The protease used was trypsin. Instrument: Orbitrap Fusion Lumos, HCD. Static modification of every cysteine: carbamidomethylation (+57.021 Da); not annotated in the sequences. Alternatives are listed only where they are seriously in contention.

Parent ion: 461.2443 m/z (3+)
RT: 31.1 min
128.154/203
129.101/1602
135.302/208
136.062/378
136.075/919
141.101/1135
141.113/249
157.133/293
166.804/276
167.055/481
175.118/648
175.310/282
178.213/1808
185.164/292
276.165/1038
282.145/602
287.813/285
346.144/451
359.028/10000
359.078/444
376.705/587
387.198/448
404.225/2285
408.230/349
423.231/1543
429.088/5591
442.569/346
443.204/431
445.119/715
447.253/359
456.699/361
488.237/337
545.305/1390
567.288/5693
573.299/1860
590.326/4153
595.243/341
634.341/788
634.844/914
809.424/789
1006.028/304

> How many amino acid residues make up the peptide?
The peptide has 10 residues.

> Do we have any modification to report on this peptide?
Yes. Modification(s): a diglycine remnant of ubiquitin on K6.

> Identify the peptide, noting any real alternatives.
{"RESSLK(gg)YQTR": "99%"}

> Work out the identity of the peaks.
imm. Y = 136.075; y1 = 175.118; y2 = 276.165; y3-NH3 = 387.198; y3 = 404.225; a5 = 545.305; y4 = 567.288; b5 = 573.299; y5 = 809.424

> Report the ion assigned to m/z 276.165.
The peak at m/z 276.165 is y2: the last 2 residues (TR), charge 1+.